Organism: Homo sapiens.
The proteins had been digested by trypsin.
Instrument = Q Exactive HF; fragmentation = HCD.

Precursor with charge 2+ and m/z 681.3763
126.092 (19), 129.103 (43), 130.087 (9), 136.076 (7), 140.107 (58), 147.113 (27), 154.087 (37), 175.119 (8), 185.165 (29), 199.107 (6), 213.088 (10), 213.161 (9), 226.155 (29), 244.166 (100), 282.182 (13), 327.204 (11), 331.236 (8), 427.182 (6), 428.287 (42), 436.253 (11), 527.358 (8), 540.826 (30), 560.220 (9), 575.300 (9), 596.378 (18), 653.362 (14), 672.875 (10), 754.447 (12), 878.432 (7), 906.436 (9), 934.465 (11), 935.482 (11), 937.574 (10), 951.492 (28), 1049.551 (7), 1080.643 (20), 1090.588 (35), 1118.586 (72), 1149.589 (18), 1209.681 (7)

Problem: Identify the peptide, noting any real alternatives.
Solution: LVYDRETGK[Propionyl]PK [strong, 90%]

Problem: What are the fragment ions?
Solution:
- 129.103: y1-H2O
- 130.087: y1-NH3
- 136.076: Imm-Y
- 147.113: y1
- 185.165: a2
- 213.161: b2
- 226.155: y2-H2O
- 244.166: y2
- 282.182: K[Propionyl]P internal
- 428.287: y3
- 436.253: y7^2+
- 575.300: y9^2+
- 934.465: b8
- 1090.588: a9
- 1118.586: b9
- 1149.589: y9

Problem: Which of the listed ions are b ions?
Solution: b2, b8 and b9.

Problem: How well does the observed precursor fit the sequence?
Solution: From the calculated m/z, 681.3748, an error of +2.2 ppm follows.

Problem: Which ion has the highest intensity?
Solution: At m/z 244.166: y2, corresponding to the last 2 residues (PK), charge 1+.